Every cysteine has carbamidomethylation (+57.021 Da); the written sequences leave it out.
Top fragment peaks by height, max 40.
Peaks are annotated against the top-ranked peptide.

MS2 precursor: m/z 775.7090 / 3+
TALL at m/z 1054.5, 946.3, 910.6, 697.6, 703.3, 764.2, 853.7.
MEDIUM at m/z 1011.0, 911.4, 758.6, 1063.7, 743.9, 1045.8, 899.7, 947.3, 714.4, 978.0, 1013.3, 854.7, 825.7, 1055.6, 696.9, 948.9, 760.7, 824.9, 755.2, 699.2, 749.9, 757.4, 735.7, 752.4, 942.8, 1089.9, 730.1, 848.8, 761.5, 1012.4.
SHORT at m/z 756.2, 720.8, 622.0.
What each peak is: y10++ (622.0) | y18+++ (703.3) | y12++ (743.9) | y13++ (824.9) | y14++ (853.7) | y15++ (910.6) | y16++ (946.3)
Likeliest peptide: FASEANGYQDNIARLEEEIR (confidence 90%)
PTMs: none | Monoisotopic mass: 2324.1033 Da | Error: +0.8 ppm | Explained intensity: 28% | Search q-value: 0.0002 | From protein: Desmin (Des, P31001) | Organism: Mus musculus | Observed mass: 2324.105 Da | Order taken from the database: F1-A2, S3-E4, Q9-D10, N11-R20

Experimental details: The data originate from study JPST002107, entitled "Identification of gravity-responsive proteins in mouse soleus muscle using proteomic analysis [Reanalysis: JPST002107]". Organism of origin: Mus musculus. Experimental condition: strain: C57BL/6J; material: soleus muscle; treatment: hindlimb unloading. The protein sample was treated with trypsin for digestion. Mass spectrometer: LTQ Orbitrap Elite. MS2 resolution: low (0.5 m/z tolerance).